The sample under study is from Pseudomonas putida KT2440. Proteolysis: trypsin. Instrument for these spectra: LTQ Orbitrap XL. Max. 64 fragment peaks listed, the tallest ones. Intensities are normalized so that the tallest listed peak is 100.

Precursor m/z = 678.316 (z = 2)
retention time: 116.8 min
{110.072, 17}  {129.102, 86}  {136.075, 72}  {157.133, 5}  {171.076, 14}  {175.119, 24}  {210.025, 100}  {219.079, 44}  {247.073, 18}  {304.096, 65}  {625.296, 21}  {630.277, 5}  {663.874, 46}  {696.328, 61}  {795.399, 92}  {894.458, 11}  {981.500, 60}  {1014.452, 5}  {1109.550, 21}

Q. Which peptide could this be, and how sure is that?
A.
#1 DMGASVVAAEYSR (0.99)

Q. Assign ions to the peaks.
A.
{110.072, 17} [?]  {129.102, 86} [?]  {136.075, 72} [imm. Y]  {157.133, 5} [?]  {171.076, 14} [?]  {175.119, 24} [y1]  {210.025, 100} [?]  {219.079, 44} [a2]  {247.073, 18} [b2]  {304.096, 65} [b3]  {625.296, 21} [y5]  {630.277, 5} [?]  {663.874, 46} [?]  {696.328, 61} [y6]  {795.399, 92} [y7]  {894.458, 11} [y8]  {981.500, 60} [y9]  {1014.452, 5} [?]  {1109.550, 21} [y11]

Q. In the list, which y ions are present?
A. y1, y5, y6, y7, y8, y9 and y11.